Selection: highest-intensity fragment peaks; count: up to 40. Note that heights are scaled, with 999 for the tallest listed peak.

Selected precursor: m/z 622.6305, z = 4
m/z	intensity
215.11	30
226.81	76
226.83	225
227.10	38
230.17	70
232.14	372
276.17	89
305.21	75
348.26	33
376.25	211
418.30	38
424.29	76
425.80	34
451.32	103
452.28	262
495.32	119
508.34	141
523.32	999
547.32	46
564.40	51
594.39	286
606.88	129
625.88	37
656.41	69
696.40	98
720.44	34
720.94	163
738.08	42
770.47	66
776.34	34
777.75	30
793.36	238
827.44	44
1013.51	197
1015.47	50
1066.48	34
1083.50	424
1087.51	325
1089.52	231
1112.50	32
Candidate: [TMTpro]-IK[TMTpro]FSQVEVPETLGK[TMTpro] [0.90]
Formula: C96[13C]21H194N20[15N]6O31 | Precursor error: -0.0 ppm | Bond coverage: 8 of 13 | Protein: Uncharacterized protein (Bd3558, Q6MHI4) | Protein positions: 33-46 | Precursor neutral mass: 2486.493 Da | Stretches of unproven order: F3-Q5, P9-L12
Fragment ions:
  305.21 cleaved tag
  418.30 b1
  425.80 b2++
  451.32 y1
  508.34 y2
  606.88 b5++
  656.41 b6++
  720.94 b7++
  770.47 b8++

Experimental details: Sample species: Bdellovibrio bacteriovorus HD100. Conditions of this sample: strain: HD100 and K-12 MG1655; material: cell pellet; genotype: wild type; medium: Ca/HEPES buffer. Digestion was done with trypsin. MS/MS acquired on Orbitrap Fusion Lumos.